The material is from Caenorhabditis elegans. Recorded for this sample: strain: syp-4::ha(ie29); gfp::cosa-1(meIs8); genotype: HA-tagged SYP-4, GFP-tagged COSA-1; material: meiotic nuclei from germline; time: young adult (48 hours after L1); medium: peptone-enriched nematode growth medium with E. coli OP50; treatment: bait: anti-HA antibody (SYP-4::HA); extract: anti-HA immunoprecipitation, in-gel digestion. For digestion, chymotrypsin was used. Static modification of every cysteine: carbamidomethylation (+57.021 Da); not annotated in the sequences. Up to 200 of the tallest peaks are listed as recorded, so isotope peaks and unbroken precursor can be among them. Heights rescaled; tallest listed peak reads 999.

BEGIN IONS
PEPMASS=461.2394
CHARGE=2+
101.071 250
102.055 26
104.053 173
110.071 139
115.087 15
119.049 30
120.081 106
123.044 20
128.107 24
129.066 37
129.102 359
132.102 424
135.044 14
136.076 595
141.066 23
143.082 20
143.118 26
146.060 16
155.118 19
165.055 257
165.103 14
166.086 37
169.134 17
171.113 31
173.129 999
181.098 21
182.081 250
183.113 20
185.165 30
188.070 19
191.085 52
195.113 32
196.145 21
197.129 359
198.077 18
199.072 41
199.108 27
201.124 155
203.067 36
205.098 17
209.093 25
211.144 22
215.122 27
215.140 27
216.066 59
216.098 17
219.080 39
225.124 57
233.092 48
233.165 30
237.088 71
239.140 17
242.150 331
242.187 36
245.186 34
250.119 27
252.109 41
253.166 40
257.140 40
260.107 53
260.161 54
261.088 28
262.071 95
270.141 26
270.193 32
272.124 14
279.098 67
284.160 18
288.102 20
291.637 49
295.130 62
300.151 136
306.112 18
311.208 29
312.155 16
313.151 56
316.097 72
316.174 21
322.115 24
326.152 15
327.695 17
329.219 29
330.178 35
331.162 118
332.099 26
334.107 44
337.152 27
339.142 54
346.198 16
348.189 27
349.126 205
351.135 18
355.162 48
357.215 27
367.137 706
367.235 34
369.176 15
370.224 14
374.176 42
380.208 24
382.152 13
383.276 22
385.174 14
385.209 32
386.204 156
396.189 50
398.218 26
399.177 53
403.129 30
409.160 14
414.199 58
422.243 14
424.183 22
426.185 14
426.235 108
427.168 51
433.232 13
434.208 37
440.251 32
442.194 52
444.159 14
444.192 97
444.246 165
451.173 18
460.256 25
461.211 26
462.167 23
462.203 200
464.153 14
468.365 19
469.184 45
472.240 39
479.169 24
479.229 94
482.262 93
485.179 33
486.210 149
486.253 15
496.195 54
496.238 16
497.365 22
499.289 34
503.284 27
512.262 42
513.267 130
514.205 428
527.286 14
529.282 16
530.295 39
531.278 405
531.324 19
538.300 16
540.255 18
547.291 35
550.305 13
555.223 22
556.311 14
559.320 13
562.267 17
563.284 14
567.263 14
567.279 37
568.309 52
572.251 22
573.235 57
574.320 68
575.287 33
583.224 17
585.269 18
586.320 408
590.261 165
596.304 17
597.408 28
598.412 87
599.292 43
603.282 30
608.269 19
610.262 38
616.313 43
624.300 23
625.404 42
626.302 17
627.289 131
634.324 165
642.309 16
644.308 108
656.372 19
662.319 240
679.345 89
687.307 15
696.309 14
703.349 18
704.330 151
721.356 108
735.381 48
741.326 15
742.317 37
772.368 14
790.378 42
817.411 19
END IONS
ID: SLKDSMQL - confident, 99%
Mods: none
Theoretical neutral mass: 920.4637 Da
Error: +0.6 ppm
Share of listed intensity explained: 34%
Source protein: ATP synthase F(0) complex subunit B1, mitochondrial (asb-1, Q20053)
Location: 221-228
Species: Caenorhabditis elegans
What each peak is: imm(Q) at 101.071; imm(M) at 104.053; y1 at 132.102; a2 at 173.129; b2-H2O at 183.113; b2 at 201.124; y2-H2O at 242.150; b5-H2O^2 at 257.140; y2 at 260.161; b3-H2O at 311.208; int(KDS-H2O) at 313.151; int(DSM-H2O) at 316.097; b3 at 329.219; int(KDS) at 331.162; int(DSM) at 334.107; int(LKD) at 357.215; y3-NH3 at 374.176; b4-H2O at 426.235; b4 at 444.246; int(DSMQ) at 462.167; int(KDSM) at 462.203; a5 at 503.284; b5-H2O at 513.267; b5 at 531.278; a6 at 634.324; b6-H2O at 644.308; b6 at 662.319; y6-H2O at 703.349; y6-NH3 at 704.330; y6 at 721.356; b7-H2O at 772.368; b7 at 790.378; y7-NH3 at 817.411